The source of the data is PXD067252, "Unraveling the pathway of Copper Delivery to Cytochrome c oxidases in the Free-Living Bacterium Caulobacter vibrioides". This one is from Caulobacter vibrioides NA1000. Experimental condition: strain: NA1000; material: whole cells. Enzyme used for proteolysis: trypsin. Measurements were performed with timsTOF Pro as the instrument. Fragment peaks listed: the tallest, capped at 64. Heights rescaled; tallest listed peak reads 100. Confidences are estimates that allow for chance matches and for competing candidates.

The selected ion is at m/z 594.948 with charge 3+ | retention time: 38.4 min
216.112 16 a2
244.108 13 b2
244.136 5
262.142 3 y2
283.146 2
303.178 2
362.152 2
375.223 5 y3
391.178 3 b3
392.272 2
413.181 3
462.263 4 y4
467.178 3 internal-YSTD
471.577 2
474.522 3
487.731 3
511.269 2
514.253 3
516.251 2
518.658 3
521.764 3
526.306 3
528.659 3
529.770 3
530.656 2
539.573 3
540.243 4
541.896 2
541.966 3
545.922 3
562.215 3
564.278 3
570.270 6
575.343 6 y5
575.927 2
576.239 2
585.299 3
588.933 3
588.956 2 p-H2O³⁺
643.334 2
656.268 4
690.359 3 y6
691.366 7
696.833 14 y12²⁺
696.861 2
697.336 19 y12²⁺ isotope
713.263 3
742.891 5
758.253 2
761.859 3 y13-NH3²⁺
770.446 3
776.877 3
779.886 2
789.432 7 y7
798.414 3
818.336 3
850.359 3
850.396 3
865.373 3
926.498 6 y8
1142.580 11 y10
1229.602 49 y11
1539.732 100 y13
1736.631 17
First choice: GWFYSTDHVDISLDK
Confidence in the match: very strong, 99%
Calculated monoisotopic mass: 1781.8261 Da
Explained intensity: 64%
Backbone bonds with an ion: 11 of 14
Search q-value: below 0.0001
From protein: Membrane alanine aminopeptidase (CCNA_01202, A0A0H3C5Y0)
Residues: 584-598